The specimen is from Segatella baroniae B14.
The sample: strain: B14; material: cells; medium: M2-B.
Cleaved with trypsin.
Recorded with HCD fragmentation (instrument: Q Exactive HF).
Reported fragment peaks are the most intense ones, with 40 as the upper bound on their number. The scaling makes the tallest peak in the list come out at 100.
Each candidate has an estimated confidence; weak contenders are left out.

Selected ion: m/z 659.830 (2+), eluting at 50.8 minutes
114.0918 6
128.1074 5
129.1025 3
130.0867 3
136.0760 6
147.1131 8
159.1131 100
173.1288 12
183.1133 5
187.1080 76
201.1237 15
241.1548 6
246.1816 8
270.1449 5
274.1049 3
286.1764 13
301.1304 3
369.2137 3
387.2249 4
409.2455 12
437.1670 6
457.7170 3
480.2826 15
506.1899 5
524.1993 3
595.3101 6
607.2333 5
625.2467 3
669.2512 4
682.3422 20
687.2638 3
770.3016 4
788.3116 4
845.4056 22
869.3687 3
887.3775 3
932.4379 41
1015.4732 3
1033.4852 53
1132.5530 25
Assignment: SVVTSYSDAYVK (confident, 99%)
PTMs: none; Formula: C59H91N13O21; Calculated mass: 1317.6452 Da; Bond coverage: 10 of 11; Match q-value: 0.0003; Protein match: Uncharacterized protein (PBR_0173, D8DZW6); Location: 192-203; Taxon: Segatella baroniae; Residues the ladder does not order: S1-V2
Ion assignments:
ion	m/z
y1-H2O+	129.10
y1-NH3+	130.09
immonium Y	136.08
y1+	147.11
a2+	159.11
internal VT-CO	173.13
internal VT-H2O	183.11
b2+	187.11
internal VT	201.12
y2+	246.18
internal SDA	274.10
b3+	286.18
b4-H2O+	369.21
b4+	387.22
y3+	409.25
internal YSDA	437.17
y8-H2O++	457.72
y4+	480.28
y5+	595.31
y6+	682.34
y7+	845.41
y8+	932.44
y9-H2O+	1015.47
y9+	1033.49
y10+	1132.55